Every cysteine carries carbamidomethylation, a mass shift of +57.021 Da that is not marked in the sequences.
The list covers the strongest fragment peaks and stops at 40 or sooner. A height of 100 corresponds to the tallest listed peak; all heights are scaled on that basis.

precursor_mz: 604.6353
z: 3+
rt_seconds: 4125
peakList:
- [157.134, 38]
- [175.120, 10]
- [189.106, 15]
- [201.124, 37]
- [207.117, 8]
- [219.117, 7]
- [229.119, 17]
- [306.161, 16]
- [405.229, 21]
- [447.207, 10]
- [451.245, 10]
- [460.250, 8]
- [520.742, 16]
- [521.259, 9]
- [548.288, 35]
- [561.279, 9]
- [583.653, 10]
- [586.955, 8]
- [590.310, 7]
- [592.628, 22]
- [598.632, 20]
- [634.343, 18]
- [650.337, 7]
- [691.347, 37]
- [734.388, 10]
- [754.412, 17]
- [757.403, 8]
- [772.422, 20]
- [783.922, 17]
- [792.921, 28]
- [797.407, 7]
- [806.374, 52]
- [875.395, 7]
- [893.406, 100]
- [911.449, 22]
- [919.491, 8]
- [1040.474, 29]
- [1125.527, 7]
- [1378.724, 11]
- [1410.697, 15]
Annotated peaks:
mz,ion
175.120,y1
201.124,internal LS
229.119,internal DL
306.161,y2
405.229,y3
447.207,y7++
451.245,b8-H2O++
460.250,b8++
520.742,y8++
548.288,y4
561.279,b10++
598.632,precursor-H2O+++
691.347,y5
754.412,b7-H2O
772.422,b7
806.374,y6
875.395,y7-H2O
893.406,y7
919.491,b8
1040.474,y8
Top hit: QKVDLSTFSDE(+14.02)E(+14.02)VMR (fairly confident)
PTMs: methylation on E11 and methylation on E12; Formula: C77H126N20O28S; Monoisotopic mass: 1810.8771 Da; Error: +3.8 ppm; Cleavages seen: 8 of 14; From protein: DNA-directed RNA polymerase subunit beta (rpoB, P0A8V4); Residues: 1157-1171; Stretches of unproven order: Q1-T7

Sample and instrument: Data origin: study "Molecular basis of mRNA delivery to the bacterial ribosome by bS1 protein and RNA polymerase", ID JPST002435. The sample is from Escherichia coli. Sample details: fraction: peptide SEC fraction 9. Proteins were subjected to digestion with trypsin. Peptides were fragmented with HCD and the spectra were recorded on Orbitrap Fusion Lumos.